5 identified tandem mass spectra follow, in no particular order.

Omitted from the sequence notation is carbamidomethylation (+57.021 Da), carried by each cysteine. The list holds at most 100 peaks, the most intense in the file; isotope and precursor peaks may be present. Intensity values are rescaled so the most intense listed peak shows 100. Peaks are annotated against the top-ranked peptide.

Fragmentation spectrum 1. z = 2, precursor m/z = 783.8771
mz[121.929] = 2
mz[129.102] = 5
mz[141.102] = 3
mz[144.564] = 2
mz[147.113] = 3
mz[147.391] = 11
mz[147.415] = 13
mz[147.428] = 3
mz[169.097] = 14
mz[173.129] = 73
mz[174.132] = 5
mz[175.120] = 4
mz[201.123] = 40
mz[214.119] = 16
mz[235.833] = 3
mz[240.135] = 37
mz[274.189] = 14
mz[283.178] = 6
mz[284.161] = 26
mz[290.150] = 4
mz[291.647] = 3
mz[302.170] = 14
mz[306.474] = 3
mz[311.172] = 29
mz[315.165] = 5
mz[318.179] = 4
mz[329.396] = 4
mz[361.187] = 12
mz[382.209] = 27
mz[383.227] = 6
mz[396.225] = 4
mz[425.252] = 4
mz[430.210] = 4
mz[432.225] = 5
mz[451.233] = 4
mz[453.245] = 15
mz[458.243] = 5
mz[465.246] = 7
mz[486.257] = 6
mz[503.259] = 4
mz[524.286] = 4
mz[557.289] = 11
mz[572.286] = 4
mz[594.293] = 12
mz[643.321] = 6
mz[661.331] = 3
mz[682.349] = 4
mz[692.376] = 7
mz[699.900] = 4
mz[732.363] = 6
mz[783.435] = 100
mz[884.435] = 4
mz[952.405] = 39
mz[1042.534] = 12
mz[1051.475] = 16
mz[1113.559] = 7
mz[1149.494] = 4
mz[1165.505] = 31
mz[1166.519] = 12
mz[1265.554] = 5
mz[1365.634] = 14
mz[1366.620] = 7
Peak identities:
129.102 → y(1)-H2O
147.113 → y(1)
173.129 → a(2)
174.132 → a(2) iso1
201.123 → b(2)
214.119 → internal-VN
284.161 → b(3)-H2O
302.170 → b(3)
315.165 → internal-TVN
318.179 → y(3)
383.227 → b(4)-H2O
465.246 → y(4)
594.293 → y(5)
952.405 → y(8)
1051.475 → y(9)
1165.505 → y(10)
1365.634 → y(12)
Suggested sequence: TVTVNVNEDEFGNK isolated at M+1
Probability correct: 0.99
Mods: none
Backbone bonds with an ion: 9 of 13

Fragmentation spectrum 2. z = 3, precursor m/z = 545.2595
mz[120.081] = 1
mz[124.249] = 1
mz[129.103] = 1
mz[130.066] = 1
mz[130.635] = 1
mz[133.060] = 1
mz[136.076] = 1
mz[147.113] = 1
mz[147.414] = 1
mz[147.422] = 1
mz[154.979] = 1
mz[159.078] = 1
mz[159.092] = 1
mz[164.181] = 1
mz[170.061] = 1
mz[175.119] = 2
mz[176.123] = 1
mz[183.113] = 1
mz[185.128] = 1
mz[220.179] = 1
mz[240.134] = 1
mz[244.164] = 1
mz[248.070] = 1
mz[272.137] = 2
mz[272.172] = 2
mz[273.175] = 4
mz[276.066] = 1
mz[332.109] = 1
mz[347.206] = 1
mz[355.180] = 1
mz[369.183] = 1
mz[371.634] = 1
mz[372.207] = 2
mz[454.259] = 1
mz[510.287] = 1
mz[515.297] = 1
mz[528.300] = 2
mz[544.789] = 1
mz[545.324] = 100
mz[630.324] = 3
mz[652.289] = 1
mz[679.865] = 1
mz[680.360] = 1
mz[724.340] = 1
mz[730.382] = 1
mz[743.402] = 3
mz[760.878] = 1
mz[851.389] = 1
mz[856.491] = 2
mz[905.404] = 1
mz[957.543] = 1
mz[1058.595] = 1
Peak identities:
129.103 → y(1)-H2O
147.113 → y(1)
159.092 → imm W
244.164 → y(2)
248.070 → a(2)
276.066 → b(2)
372.207 → y(6)^2+
515.297 → y(4)
630.324 → y(5)
679.865 → y(11)^2+
680.360 → y(11)^2+ iso1
743.402 → y(6)
856.491 → y(7)
957.543 → y(8)
1058.595 → y(9)
Suggested sequence: N[+0.9840]CWNTTLIDDRPK
Probability correct: 0.90
Mods: deamidation on N1
Precursor mass error: +0.0 ppm
Backbone bonds with an ion: 9 of 12
Source protein: ATP-dependent RNA helicase (LOC113502953, A0A7E5WII5)

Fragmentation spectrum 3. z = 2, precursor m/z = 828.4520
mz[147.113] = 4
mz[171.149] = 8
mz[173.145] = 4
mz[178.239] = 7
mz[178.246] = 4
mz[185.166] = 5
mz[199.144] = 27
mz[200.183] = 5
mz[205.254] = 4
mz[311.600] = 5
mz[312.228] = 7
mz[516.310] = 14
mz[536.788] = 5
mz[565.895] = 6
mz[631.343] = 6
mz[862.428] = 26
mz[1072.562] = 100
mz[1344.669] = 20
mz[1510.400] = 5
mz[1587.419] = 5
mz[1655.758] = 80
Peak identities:
147.113 → y(1)
171.149 → a(2)
199.144 → b(2)
312.228 → b(3)
516.310 → y(4)
536.788 → y(10)^2+
631.343 → y(5)
862.428 → y(8)
1072.562 → y(10)
1344.669 → y(13)
Suggested sequence: VVLSNAPLGSSN[+0.9840]QQIK
Probability correct: 0.85
Other possibilities: none of these, 0.15
Mods: deamidation on N12
Precursor mass error: +0.3 ppm
Backbone bonds with an ion: 7 of 15
Source protein: Actin-related protein 2/3 complex subunit 5 (LOC113501473, A0A7E5WCI3)

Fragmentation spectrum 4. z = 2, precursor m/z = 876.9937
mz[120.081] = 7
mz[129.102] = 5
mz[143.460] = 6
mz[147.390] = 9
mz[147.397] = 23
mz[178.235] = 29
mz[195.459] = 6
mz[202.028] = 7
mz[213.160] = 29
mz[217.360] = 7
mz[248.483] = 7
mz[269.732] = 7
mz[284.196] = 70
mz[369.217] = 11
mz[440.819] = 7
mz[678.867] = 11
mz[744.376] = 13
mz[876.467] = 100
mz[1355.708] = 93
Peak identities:
129.102 → y(1)-H2O
213.160 → b(2)
284.196 → b(3)
744.376 → y(6)
1355.708 → y(12)
Suggested sequence: VLAIPADISKPEEIEK isolated at M+1
Probability correct: 0.90
Mods: none
Backbone bonds with an ion: 4 of 15
Source protein: Uncharacterized protein LOC113502807 (LOC113502807, A0A7E5WHZ7)

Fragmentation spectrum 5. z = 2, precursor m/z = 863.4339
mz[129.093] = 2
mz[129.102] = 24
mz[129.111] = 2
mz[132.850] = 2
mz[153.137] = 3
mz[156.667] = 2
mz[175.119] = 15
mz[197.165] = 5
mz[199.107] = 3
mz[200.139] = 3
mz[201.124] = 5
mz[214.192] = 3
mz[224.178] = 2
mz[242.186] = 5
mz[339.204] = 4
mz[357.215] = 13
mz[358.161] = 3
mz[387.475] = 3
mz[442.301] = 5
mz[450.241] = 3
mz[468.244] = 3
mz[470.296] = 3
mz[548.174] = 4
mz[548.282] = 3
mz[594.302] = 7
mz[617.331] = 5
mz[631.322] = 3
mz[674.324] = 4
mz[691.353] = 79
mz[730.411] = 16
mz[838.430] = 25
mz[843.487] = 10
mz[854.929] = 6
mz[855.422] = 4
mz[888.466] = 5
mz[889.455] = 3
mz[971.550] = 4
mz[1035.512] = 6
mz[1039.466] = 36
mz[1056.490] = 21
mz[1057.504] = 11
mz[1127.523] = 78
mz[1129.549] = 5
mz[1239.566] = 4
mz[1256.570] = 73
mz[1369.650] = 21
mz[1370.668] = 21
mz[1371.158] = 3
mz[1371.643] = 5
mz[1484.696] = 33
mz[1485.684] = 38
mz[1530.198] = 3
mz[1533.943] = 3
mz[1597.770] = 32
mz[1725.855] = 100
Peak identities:
175.119 → y(1)
214.192 → a(2)
224.178 → b(2)-H2O
242.186 → b(2)
339.204 → b(3)-H2O
357.215 → b(3)
358.161 → internal-DLE
442.301 → a(4)
450.241 → y(4)
470.296 → b(4)
594.302 → y(6)
674.324 → y(7)-NH3
691.353 → y(7)
838.430 → y(8)
854.929 → p-NH3^2+
1035.512 → b(8)
1039.466 → y(9)-NH3
1056.490 → y(9)
1127.523 → y(10)
1239.566 → y(11)-NH3
1256.570 → y(11)
1369.650 → y(12)
1484.696 → y(13)
1597.770 → y(14)
1725.855 → p
Suggested sequence: KLDLEAW[+31.9898]FPGSGAFR
Probability correct: 0.90
Mods: dioxidation on W7
Precursor mass error: +0.6 ppm
Backbone bonds with an ion: 11 of 14

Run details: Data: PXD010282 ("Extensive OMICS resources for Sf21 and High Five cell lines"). Species in the dataset: Spodoptera frugiperda and Trichoplusia ni. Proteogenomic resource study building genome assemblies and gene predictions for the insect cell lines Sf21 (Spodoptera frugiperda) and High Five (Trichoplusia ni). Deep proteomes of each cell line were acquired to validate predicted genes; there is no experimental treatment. Enzymatic digestion was performed using trypsin. Processing: isotope clusters collapsed and converted to charge 1; other peaks left as measured.